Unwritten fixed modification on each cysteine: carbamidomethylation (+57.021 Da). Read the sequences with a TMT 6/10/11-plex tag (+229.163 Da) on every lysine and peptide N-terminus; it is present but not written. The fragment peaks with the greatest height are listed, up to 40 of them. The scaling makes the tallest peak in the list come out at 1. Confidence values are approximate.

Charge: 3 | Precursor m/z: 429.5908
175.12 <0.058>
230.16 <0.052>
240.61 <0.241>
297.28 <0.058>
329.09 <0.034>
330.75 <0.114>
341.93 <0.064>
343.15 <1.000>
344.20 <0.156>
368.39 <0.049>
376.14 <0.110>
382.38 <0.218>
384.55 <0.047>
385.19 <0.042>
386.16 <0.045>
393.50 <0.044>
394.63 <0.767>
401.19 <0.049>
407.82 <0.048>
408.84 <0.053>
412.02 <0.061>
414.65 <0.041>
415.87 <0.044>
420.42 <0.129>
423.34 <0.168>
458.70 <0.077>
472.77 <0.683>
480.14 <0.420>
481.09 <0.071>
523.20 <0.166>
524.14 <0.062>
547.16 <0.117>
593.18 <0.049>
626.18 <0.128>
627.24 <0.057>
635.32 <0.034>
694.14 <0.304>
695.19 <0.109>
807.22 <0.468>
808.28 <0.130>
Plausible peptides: {"IFGFIHPAR": "almost certain"}
Calculated monoisotopic mass: 1285.7498 Da | Error: +0.6 ppm | From protein: N-acetyl-beta-glucosaminyl-glycoprotein 4-beta-N-acetylgalactosaminyltransferase 1 (B4galnt4, Q766D5) | Residues: 170-178 | Neutral mass: 1285.751 Da | Order not fixed by the main ion series: I1-G3, H6-A8
Ions assigned: 343.15 = y3 or b1 | 472.77 = y8²⁺ or b6²⁺ | 807.22 = b5 | 480.14 = y4 | 694.14 = b4 | 240.61 = y4²⁺ | 808.28 = b5 M+1 | 547.16 = b3 | 695.19 = b4 M+1 | 481.09 = y4 M+1 | 297.28 = y5²⁺ | 175.12 = y1 | 593.18 = y5

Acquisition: The sample was sourced from Mus musculus. The study asks how loss of sacsin, the protein mutated in the inherited cerebellar ataxia ARSACS, causes cellular deficits. Sacsin knockout and wild type human SH-SY5Y cells and mouse primary cortical neurons were profiled by proteome, phosphoproteome, kinome and surfaceome analyses. The single run here is a TMT-multiplexed primary neuron proteome search result that combines both genotypes. Proteolysis: trypsin. The fragments were produced by CID. Fragment m/z values are accurate only to about 0.5.